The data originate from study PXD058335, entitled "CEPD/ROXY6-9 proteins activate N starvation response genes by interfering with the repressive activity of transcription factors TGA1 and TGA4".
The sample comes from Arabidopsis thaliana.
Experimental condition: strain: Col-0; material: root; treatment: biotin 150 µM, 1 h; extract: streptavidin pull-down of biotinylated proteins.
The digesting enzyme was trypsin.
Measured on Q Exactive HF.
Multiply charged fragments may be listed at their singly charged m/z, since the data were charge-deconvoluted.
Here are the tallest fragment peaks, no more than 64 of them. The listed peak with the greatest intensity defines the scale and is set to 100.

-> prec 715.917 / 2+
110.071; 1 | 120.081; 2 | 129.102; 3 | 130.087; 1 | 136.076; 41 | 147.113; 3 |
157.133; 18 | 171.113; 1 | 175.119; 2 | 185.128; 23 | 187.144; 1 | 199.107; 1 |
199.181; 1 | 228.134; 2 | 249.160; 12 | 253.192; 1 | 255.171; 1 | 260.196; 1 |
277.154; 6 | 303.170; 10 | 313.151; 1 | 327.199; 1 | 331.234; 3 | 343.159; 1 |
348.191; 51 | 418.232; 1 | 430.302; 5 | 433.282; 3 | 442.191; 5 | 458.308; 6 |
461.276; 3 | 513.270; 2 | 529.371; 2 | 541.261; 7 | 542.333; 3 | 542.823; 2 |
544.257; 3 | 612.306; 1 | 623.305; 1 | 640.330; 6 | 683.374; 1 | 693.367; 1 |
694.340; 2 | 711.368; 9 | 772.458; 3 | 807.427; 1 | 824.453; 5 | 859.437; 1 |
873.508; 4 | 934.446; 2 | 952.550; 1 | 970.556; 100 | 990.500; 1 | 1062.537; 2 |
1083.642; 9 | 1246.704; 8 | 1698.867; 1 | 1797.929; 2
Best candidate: AIYLPTNEVVAIK (confident)
Mods: none
Formula: C67H111N15O19
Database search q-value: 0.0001
Order not fixed by the main ion series: A1-I2, N7-E8
Explained peaks: y9+ 970.556, b3+ 348.191, imm(Y) 136.076, b2+ 185.128, a2+ 157.133, int IY-CO 249.160, y10+ 1083.642, y11+ 1246.704, int PTNEV 541.261, int PTNEVV 640.330, int IY 277.154, int PTNE 442.191, y4+ 430.302, y8+ 873.508, y7+ 772.458, y1+ 147.113, y1-H2O+ 129.102, a4+ 433.282, y3+ 331.234, b4+ 461.276, y5+ 529.371, int VA 171.113, y2+ 260.196, y1-NH3+ 130.087, int PTN 313.151, int PT 199.107, y9-H2O+ 952.550, int NEV 343.159